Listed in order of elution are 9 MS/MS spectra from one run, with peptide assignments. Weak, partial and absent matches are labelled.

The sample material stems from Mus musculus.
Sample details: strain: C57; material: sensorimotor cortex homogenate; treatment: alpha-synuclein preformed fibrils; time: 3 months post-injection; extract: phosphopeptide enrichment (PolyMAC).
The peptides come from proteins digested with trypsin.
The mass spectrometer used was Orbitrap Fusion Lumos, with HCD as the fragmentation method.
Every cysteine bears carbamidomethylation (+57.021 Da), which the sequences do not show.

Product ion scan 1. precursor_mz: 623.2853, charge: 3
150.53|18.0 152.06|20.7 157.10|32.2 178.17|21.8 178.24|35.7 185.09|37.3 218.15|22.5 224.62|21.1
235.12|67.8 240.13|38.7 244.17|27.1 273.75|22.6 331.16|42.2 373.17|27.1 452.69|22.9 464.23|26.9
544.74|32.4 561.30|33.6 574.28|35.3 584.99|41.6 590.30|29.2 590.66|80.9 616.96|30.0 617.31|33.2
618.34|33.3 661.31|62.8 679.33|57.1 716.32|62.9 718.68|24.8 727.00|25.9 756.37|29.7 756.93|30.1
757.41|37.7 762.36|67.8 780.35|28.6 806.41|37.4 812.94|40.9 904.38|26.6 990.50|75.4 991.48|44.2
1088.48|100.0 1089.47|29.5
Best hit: HPASAQSTPSSTPHAS[Phospho]PK (fairly confident, 90%)
Matched intensity: 52%; Bond coverage: 6 of 17; Observed mass: 1866.834 Da; Order taken from the database: H1-P2, A3-A5, Q6-T8, P9-S10, S11-T12, P13-S16, P17-K18
Fragment matches:
mz,ion
244.17,y2
716.32,y6
904.38,y8
452.69,y8^2
1088.48,y10
544.74,y10^2
235.12,b2
464.23,b5
780.35,b8
157.10,y3-H3PO4^2
618.34,y6-H3PO4
806.41,y8-H3PO4
990.50,y10-H3PO4
574.28,b6-H2O
661.31,b7-H2O
331.16,b7-H2O^2
762.36,b8-H2O
185.09,int. PS
373.17,int. STPS

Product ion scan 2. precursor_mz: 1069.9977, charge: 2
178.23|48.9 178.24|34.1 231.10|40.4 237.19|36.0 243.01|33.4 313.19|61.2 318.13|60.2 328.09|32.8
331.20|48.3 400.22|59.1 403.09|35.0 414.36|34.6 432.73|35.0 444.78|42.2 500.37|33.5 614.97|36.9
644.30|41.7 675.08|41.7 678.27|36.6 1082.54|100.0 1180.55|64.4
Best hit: TESVTSGPLSPEGSPSKS[Phospho]PSK (leaning, 80%); or TESVTSGPLSPEGSPSKSPS[Phospho]K (doubtful, 10%)
These differ only in where the modification sits.
Source protein: Beta-adducin (Add2, Q9QYB8); Organism: Mus musculus; Observed mass: 2137.981 Da
Fragment matches under the best match:
mz,ion
331.20,y3
231.10,b2
318.13,b3
313.19,y3-H2O
400.22,y4-H3PO4
1082.54,y11-H3PO4

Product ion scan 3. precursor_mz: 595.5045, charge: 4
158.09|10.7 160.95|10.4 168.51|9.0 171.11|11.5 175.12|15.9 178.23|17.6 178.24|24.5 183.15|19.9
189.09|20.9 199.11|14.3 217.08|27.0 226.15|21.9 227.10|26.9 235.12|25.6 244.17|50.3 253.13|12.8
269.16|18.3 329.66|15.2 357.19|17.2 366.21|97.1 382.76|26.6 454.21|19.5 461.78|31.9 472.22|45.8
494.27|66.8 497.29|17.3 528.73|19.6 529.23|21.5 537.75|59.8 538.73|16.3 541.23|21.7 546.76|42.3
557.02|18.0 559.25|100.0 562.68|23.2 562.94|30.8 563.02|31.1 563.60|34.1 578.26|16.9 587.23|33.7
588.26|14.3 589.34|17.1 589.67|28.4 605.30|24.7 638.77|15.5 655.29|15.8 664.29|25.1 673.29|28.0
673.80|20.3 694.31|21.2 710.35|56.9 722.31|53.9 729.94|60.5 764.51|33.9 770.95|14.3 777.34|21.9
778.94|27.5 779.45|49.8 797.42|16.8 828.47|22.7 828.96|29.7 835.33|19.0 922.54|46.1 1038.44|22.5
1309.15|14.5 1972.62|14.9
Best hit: RAEDSYTSQHTS[Phospho]PESEGAPHL (fairly confident, 95%)
Matched intensity: 35%; Bond coverage: 11 of 20; Source protein: Epidermal growth factor receptor kinase substrate 8-like protein 2 (Eps8l2, Q99K30); Organism: Mus musculus; Observed mass: 2377.989 Da; Order taken from the database: R1-E3, T7-Q9, S12-E14, S15-E16, G17-A18, H20-L21
Fragment matches:
mz,ion
269.16,y2
366.21,y3
494.27,y5
710.35,y7
357.19,b3
472.22,b4
559.25,b5
722.31,b6
1038.44,b9
588.26,b10^2
638.77,b11^2
835.33,b14^2
605.30,y6-H2O
454.21,b4-H2O
541.23,b5-H2O
673.29,b12-H3PO4^2
694.31,a6

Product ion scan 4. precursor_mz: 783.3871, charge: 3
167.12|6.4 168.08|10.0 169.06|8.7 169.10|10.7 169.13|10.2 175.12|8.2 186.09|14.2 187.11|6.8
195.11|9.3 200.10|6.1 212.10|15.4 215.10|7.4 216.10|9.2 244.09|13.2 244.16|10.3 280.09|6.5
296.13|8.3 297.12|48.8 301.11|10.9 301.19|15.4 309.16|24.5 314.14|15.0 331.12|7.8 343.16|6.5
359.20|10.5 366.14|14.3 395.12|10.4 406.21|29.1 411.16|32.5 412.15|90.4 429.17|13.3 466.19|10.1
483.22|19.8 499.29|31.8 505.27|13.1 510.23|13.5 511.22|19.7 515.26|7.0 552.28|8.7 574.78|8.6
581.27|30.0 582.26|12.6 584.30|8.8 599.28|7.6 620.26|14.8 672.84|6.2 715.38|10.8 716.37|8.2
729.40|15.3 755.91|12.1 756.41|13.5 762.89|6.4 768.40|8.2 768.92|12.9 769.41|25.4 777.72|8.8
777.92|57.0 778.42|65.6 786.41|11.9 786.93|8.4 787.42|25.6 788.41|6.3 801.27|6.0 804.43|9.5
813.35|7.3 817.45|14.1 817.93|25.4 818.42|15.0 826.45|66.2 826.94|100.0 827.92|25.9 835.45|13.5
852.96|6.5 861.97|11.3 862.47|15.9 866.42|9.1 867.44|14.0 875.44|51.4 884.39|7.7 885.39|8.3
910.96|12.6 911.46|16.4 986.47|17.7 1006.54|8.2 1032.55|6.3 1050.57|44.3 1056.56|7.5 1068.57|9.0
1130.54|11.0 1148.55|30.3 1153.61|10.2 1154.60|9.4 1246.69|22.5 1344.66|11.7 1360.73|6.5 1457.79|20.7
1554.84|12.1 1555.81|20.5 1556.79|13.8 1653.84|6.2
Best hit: QGQDVAPPPNPVPQRTS[Phospho]PTGPK (fairly confident, 90%); or QGQDVAPPPNPVPQRT[Phospho]SPTGPK (doubtful, 10%)
These differ only in where the modification sits.
Matched intensity: 61%; Bond coverage: 10 of 21; Source protein: Microtubule-associated protein RP/EB family member 3 (Mapre3, D3Z6G3); Organism: Mus musculus; Observed mass: 2347.139 Da; Order taken from the database: Q1-G2, P7-N10, P11-V12, P13-S17, P18-T19, P21-K22
Fragment matches under the best match:
mz,ion
244.16,y2
301.19,y3
499.29,y5
1148.55,y10
574.78,y10^2
1344.66,y12
672.84,y12^2
875.44,y16^2
910.96,y17^2
186.09,b2
314.14,b3
429.17,b4
599.28,b6
1050.57,y10-H3PO4
1130.54,y10-H2O
1246.69,y12-H3PO4
1360.73,y13-H3PO4
1457.79,y14-H3PO4
729.40,y14-H3PO4^2
1554.84,y15-H3PO4
777.92,y15-H3PO4^2
826.45,y16-H3PO4^2
861.97,y17-H3PO4^2
168.08,b2-H2O
169.06,b2-NH3
296.13,b3-H2O
297.12,b3-NH3
411.16,b4-H2O
412.15,b4-NH3
510.23,b5-H2O
511.22,b5-NH3
581.27,b6-H2O
986.47,b10-H2O
167.12,int. PP-CO
169.10,int. AP
187.11,int. DV-CO
195.11,int. PP
212.10,int. PN
215.10,int. DV
216.10,int. QD-CO
244.09,int. QD
301.11,int. GQD
309.16,int. PPN
343.16,int. QDV
406.21,int. PPPN
505.27,int. PPNPV
778.42,y15-H3PO4^2 M+1
862.47,y17-H3PO4^2 M+1
911.46,y17^2 M+1

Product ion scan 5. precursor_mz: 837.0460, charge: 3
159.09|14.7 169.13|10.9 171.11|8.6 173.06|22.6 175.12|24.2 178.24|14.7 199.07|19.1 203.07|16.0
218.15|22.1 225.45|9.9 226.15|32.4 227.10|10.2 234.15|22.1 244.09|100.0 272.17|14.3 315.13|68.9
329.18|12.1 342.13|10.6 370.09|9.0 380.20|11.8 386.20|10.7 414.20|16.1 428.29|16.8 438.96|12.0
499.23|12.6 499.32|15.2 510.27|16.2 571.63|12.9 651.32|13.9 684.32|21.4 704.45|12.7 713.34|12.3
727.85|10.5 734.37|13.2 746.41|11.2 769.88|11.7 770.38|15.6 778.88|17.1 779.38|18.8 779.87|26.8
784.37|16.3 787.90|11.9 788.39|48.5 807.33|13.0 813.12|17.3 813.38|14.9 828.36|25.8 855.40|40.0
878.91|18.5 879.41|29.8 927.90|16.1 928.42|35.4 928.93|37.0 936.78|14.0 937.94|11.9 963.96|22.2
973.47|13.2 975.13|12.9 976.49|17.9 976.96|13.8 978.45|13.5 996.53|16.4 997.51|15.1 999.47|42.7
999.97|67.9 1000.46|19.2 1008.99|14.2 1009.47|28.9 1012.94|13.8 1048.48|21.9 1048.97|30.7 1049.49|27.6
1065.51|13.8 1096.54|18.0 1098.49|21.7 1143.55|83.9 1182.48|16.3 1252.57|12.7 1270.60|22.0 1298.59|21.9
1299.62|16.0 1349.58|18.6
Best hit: DGAAVAAVSADRDS[Phospho]PPCAGLNATSR (leaning, 65%); or DGAAVAAVS[Phospho]ADRDSPPCAGLNATSR (doubtful, 20%)
These differ only in where the modification sits.
Observed mass: 2508.116 Da
Fragment matches under the best match:
mz,ion
175.12,y1
1143.55,y11
927.90,y17^2
1012.94,y19^2
1048.48,y20^2
173.06,b2
244.09,b3
315.13,b4
414.20,b5
878.91,y17-H3PO4^2
963.96,y19-H3PO4^2
999.47,y20-H3PO4^2
386.20,a5
329.18,int. AAVS
499.23,int. PCAGL
879.41,y17-H3PO4^2 M+1
999.97,y20-H3PO4^2 M+1
1048.97,y20^2 M+1

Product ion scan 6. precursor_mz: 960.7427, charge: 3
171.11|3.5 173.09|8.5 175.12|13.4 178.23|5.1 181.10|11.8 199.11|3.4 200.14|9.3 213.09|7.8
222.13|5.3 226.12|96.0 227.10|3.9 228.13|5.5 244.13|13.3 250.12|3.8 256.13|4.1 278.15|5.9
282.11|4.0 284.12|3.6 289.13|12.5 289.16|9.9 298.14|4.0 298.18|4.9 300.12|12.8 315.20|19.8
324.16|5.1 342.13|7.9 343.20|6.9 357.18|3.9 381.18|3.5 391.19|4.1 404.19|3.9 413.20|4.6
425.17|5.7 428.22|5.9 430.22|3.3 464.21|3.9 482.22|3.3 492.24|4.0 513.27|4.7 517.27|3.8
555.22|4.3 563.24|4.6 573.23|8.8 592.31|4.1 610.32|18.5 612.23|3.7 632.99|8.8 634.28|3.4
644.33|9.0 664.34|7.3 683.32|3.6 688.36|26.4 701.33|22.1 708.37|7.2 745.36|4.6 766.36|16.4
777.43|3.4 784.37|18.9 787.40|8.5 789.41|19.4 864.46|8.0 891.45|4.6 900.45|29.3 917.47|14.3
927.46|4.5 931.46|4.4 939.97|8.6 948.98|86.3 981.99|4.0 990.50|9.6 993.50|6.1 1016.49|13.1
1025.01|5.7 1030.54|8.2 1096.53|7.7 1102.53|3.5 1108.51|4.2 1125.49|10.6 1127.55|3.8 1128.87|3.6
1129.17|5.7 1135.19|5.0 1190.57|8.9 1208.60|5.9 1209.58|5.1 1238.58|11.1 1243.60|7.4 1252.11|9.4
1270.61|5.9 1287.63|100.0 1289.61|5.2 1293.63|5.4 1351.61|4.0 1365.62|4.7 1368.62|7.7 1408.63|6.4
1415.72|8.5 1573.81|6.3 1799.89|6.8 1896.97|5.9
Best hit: DNSS[Phospho]IDKEDNQSVCSQESLFLDNR (doubtful, 35%); or DNS[Phospho]SIDKEDNQSVCSQESLFLDNR (doubtful, 25%); or DNSSIDKEDNQS[Phospho]VCSQESLFLDNR (doubtful, 25%)
These differ only in where the modification sits.
Source protein: Isoform 4 of cAMP-regulated phosphoprotein 21 (Arpp21, Q9DCB4-4); Organism: Mus musculus; Observed mass: 2879.206 Da
Fragment matches under the best match:
mz,ion
175.12,y1
289.16,y2
404.19,y3
517.27,y4
664.34,y5
777.43,y6
864.46,y7
993.50,y8
1208.60,y10
1368.62,y11
324.16,y5-NH3^2
1190.57,y10-H2O
1351.61,y11-NH3

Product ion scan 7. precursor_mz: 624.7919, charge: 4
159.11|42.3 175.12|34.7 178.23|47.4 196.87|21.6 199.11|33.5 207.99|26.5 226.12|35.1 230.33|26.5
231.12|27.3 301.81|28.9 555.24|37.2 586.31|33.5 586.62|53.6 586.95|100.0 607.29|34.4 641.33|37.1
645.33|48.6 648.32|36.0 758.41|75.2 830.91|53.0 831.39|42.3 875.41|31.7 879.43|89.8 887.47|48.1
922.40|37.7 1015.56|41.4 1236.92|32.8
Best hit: SKSAPTS[Phospho]PCDQELKELENNIR (doubtful, 35%); or SKS[Phospho]APTSPCDQELKELENNIR (doubtful, 20%); or S[Phospho]KSAPTSPCDQELKELENNIR (doubtful, 20%); or SKSAPT[Phospho]SPCDQELKELENNIR (doubtful, 10%)
These differ only in where the modification sits.
Source protein: Protein kinase C epsilon type (Prkce, P16054); Organism: Mus musculus; Observed mass: 2495.138 Da
Fragment matches under the best match:
mz,ion
175.12,y1
645.33,y5
758.41,y6
887.47,y7
1015.56,y8
830.91,y13^2
879.43,y14^2
586.62,y14^3
199.11,b2-NH3
641.33,b7-H3PO4
586.95,y14^3 M+1

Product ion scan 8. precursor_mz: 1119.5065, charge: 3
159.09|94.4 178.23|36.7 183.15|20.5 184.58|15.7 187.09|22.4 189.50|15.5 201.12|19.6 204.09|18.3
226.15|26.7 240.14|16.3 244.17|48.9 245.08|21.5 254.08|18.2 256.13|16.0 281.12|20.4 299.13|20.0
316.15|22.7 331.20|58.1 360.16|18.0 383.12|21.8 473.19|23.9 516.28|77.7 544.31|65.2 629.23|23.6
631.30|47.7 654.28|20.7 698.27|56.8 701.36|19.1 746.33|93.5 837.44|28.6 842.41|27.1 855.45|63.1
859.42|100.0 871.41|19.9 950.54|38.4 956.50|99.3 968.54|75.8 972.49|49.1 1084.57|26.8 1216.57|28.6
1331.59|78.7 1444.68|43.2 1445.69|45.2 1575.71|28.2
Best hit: TPGLSQSLALSSDES[Phospho]LDMIDDEILDDGQSPK (leaning, 65%); or TPGLSQSLALSS[Phospho]DESLDMIDDEILDDGQSPK (doubtful, 25%); or TPGLSQSLALS[Phospho]SDESLDMIDDEILDDGQSPK (doubtful, 5%)
These differ only in where the modification sits.
Source protein: Neurabin-1 (Ppp1r9a, Q7TN74); Organism: Mus musculus; Observed mass: 3355.498 Da
Fragment matches under the best match:
mz,ion
244.17,y2
331.20,y3
516.28,y5
631.30,y6
316.15,y6^2
746.33,y7
859.42,y8
972.49,y9
1216.57,y11
1331.59,y12
1444.68,y13
1575.71,y14
256.13,b3
855.45,b9
968.54,b10
226.15,y2-H2O
837.44,b9-H2O
950.54,b10-H2O
201.12,int. LS
245.08,int. DE
360.16,int. LDM
473.19,int. IDDE
1445.69,y13 M+1

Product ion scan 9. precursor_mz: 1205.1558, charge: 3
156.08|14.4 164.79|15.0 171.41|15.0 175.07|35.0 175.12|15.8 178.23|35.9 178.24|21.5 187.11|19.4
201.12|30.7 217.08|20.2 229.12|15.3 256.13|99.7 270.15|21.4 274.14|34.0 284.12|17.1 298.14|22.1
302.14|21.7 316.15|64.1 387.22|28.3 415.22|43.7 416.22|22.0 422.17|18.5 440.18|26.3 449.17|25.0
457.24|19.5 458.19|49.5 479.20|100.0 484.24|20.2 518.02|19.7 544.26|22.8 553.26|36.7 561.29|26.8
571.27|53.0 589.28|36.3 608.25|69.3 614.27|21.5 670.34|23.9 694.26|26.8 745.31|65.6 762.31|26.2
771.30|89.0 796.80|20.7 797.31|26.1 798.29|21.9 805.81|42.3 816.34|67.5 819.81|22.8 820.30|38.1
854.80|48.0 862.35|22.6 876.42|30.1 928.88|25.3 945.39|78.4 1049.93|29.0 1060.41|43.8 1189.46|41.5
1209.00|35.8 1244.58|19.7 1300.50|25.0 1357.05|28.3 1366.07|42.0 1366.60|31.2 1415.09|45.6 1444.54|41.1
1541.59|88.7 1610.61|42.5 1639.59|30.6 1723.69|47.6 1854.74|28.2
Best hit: SSVSDLVNSLTSEMLMLS[Phospho]PGS[Phospho]EEDEAHEGCSR (fairly confident, 90%)
Matched intensity: 61%; Bond coverage: 12 of 31; Source protein: Synaptotagmin-7 (Syt7, Q9R0N7); Organism: Mus musculus; Observed mass: 3612.446 Da; Order taken from the database: S4-L6, V7-S18, P19-E22, G29-S31
Fragment matches:
mz,ion
175.12,y1
479.20,y4
608.25,y5
745.31,y6
816.34,y7
945.39,y8
1060.41,y9
1189.46,y10
1639.59,y14
820.30,y14^2
175.07,b2
274.14,b3
589.28,b6
1300.50,y11-H2O
694.26,y12-H3PO4^2
1444.54,y13-H3PO4
1541.59,y14-H3PO4
771.30,y14-H3PO4^2
854.80,y15-H3PO4^2
256.13,b3-H2O
458.19,b5-H2O
571.27,b6-H2O
670.34,b7-H2O
561.29,a6
187.11,int. SV
201.12,int. SL
217.08,int. SE
229.12,int. DL
284.12,int. VSD-H2O
298.14,int. SDL-H2O
302.14,int. VSD
316.15,int. SDL
415.22,int. VSDL
449.17,int. TSEM